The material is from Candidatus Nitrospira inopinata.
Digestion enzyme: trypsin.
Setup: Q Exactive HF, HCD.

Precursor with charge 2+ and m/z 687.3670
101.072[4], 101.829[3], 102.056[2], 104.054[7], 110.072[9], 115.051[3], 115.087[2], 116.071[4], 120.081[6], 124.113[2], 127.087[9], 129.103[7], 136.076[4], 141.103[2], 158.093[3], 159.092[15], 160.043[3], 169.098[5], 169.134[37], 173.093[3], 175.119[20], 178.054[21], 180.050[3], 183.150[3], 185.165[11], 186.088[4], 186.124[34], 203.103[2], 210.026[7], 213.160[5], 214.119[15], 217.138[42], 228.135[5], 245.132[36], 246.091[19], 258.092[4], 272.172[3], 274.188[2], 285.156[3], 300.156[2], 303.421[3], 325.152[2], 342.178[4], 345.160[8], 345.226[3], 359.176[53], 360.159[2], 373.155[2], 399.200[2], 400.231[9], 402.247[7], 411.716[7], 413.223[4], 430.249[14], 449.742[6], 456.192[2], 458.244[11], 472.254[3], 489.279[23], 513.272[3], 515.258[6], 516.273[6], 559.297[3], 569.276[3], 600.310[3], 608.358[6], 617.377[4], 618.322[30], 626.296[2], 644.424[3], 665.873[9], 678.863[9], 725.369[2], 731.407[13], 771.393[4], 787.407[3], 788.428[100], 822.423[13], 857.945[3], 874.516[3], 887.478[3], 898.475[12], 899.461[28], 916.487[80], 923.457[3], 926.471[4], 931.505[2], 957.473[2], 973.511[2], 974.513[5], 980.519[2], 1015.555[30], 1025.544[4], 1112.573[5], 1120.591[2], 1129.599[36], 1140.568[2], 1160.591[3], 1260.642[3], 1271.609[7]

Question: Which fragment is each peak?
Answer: [(175.119, "y1"), (345.226, "y3"), (402.247, "y4"), (489.279, "y5"), (618.322, "y6"), (731.407, "y7"), (788.428, "y8"), (916.487, "y9"), (1015.555, "y10"), (1129.599, "y11"), (1260.642, "y12"), (245.132, "b2"), (359.176, "b3"), (458.244, "b4"), (158.093, "y1-NH3"), (472.254, "y5-NH3"), (600.310, "y6-H2O"), (898.475, "y9-H2O"), (899.461, "y9-NH3"), (449.742, "y9-H2O^2"), (1112.573, "y11-NH3"), (569.276, "b5-NH3"), (626.296, "b6-NH3"), (217.138, "a2"), (430.249, "a4"), (115.051, "int GG"), (186.088, "int QG"), (186.124, "int NV-CO"), (214.119, "int NV"), (228.135, "int VQ"), (246.091, "int MN"), (285.156, "int VQG"), (300.156, "int GIE"), (342.178, "int NVQ"), (345.160, "int MNV"), (399.200, "int NVQG"), (101.072, "imm Q"), (102.056, "imm E"), (104.054, "imm M")]

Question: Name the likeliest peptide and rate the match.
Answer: LMNVQGIESGGLR, 0.99

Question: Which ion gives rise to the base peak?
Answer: That peak, m/z 788.428, is y8: the last 8 residues (GIESGGLR), charge 1+.

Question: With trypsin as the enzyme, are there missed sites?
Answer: Missed cleavages: none.

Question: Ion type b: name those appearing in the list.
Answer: b2, b3 and b4.

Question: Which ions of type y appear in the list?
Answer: y1, y3, y4, y5, y6, y7, y8, y9, y10, y11 and y12.